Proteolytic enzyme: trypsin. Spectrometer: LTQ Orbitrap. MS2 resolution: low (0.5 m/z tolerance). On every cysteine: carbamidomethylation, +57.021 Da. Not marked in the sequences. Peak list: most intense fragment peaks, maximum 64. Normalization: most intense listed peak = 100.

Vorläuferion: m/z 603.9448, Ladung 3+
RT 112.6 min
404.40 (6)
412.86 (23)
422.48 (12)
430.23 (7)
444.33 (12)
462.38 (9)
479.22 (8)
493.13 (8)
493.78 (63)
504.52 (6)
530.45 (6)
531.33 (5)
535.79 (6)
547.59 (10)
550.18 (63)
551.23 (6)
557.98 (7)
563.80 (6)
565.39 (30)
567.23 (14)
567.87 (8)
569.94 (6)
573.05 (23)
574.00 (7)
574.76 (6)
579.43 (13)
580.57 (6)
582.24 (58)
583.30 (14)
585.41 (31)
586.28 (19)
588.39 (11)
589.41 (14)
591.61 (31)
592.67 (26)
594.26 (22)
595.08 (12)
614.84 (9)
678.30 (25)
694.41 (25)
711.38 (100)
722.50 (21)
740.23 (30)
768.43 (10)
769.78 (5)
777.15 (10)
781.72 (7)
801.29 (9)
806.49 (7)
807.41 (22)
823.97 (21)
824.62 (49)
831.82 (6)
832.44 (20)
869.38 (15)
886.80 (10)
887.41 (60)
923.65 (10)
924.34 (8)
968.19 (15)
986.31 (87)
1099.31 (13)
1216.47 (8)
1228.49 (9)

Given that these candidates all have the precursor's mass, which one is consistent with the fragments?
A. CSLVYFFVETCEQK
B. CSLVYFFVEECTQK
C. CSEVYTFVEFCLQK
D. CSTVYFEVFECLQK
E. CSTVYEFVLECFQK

E
The b and y ions that match come to 4 for A, 3 for B, 10 for C, 7 for D and 14 for E.

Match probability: 99%
Annotated peaks: 412.86 = y6^2+; 430.23 = b4-H2O; 444.33 = b7^2+; 462.38 = y7^2+; 493.78 = b8^2+; 535.79 = y8^2+; 550.18 = b9^2+; 582.24 = y4; 583.30 = y4 isotope; 614.84 = b10^2+; 711.38 = y5; 740.23 = b6; 768.43 = b12^2+; 781.72 = y12^2+; 806.49 = y6-H2O; 807.41 = y6-NH3; 832.44 = b13^2+; 887.41 = b7; 986.31 = b8; 1099.31 = b9; 1228.49 = b10